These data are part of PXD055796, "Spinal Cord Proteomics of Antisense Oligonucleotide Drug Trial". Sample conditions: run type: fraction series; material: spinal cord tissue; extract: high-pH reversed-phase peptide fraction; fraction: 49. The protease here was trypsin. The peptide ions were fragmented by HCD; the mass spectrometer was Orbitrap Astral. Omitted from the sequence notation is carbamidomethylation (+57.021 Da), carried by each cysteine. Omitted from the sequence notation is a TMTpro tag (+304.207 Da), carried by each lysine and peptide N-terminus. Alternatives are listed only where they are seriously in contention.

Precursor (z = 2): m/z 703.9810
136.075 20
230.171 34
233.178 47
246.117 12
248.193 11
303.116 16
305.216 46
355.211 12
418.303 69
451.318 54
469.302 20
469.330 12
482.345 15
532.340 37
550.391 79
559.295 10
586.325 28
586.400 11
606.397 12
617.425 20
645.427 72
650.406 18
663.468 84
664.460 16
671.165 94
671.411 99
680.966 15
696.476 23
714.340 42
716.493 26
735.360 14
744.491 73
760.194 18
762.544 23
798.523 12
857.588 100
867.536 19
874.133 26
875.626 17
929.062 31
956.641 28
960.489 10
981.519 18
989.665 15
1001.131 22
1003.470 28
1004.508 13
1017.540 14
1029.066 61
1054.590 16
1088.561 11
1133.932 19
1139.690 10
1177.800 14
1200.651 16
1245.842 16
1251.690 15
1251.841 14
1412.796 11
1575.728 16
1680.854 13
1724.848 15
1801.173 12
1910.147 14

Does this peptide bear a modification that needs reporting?
Modifications to report: none.

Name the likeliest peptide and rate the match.
* LNLVIVK, confident, 99%

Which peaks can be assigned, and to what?
intact tag 305.216; b1 418.303; y1 451.318; b2 532.340; y2 550.391; a3 617.425; b3 645.427; y3 663.468; a4 716.493; b4 744.491; y4 762.544; b5 857.588; y5 875.626; b6 956.641; y6 989.665

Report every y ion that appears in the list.
y1, y2, y3, y4, y5 and y6.

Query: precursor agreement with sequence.
The theoretical value, m/z 703.9832, yields a relative error of -3.1 ppm.